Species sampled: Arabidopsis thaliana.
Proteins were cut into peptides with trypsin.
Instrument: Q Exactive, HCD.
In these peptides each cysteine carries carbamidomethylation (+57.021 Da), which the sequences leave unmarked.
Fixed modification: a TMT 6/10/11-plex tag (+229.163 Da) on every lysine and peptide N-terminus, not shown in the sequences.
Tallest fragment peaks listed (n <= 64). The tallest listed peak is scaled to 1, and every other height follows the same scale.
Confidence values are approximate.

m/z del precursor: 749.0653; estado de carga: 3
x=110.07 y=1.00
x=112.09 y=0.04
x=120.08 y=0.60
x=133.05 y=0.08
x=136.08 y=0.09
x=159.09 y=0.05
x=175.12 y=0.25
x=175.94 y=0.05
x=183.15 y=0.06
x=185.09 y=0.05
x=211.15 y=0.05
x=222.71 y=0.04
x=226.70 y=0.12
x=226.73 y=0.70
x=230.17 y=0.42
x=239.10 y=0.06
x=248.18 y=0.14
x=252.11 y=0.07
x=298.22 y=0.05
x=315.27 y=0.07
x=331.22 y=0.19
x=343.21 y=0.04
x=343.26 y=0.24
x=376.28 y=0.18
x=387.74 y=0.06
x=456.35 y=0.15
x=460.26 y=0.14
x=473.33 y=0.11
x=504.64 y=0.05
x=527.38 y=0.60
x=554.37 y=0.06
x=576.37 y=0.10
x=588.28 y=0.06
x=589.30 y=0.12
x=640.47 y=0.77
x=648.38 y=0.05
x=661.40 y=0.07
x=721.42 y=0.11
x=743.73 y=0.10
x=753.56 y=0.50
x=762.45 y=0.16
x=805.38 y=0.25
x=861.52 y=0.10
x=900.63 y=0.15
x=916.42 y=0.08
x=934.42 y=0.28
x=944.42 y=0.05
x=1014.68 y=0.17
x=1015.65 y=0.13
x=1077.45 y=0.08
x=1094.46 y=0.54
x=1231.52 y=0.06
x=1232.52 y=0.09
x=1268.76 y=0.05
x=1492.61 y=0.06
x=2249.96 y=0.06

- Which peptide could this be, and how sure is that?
  ILALLFNHCESEEEGVR
P(correct): 99%

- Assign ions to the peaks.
  110.07 [imm H] | 112.09 [imm R-NH3] | 120.08 [imm F] | 133.05 [imm C(cam)] | 175.12 [y1+] | 230.17 [whole tag] | 252.11 [int. NH] | 298.22 [int. LAL] | 315.27 [a1+] | 331.22 [y3+] | 343.26 [b1+] | 456.35 [b2+] | 460.26 [y4+] | 527.38 [b3+] | 576.37 [b8++] | 589.30 [y5+] | 640.47 [b4+] | 753.56 [b5+] | 805.38 [y7+] | 900.63 [b6+] | 916.42 [y8-H2O+] | 934.42 [y8+] | 1014.68 [b7+] | 1094.46 [y9+] | 1231.52 [y10+]

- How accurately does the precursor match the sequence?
  Using the theoretical m/z of 749.0543, one obtains an error of +14.6 ppm.

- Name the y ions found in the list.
  y1, y3, y4, y5, y7, y8, y9 and y10.

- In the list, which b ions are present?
  b1, b2, b3, b4, b5, b6, b7 and b8.

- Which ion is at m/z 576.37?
  Peak m/z 576.37 -> b8++: the first 8 residues (ILALLFNH), charge 2+.